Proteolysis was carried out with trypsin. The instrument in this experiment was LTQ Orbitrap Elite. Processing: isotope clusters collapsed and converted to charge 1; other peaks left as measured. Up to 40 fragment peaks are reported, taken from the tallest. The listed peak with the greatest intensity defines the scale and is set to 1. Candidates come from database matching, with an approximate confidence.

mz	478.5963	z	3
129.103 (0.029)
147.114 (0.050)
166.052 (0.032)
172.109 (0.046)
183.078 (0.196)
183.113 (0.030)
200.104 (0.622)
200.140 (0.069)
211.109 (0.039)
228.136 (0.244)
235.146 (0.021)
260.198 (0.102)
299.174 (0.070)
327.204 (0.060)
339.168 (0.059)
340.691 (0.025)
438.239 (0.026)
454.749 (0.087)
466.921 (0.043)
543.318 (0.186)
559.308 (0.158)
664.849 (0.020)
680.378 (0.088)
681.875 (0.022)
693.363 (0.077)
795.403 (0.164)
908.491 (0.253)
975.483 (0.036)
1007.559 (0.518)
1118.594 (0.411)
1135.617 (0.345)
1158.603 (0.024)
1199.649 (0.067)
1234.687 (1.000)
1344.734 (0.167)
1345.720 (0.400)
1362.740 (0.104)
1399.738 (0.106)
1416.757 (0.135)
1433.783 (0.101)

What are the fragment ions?
129.103 [y1-H2O+], 147.114 [y1+], 172.109 [a2+], 183.078 [b2-NH3+], 200.104 [b2+], 200.140 [QV-CO internal], 228.136 [QV internal], 260.198 [y2+], 299.174 [b3+], 327.204 [VQV internal], 340.691 [y6++], 454.749 [y8++], 543.318 [y5+], 559.308 [y10-H2O++], 680.378 [y6+], 681.875 [y12++], 795.403 [y7+], 908.491 [y8+], 1007.559 [y9+], 1118.594 [y10-NH3+], 1135.617 [y10+], 1234.687 [y11+], 1344.734 [y12-H2O+], 1345.720 [y12-NH3+], 1362.740 [y12+], 1433.783 [precursor+]

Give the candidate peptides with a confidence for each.
1. AQVQVLDHPGELK (near certain)

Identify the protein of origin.
Elongation factor 1 alpha-like protein (C1K9U9), residues 352 to 364.

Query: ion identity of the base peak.
m/z 1234.687 is identified as y11+, representing the last 11 residues (VQVLDHPGELK), charge 1+.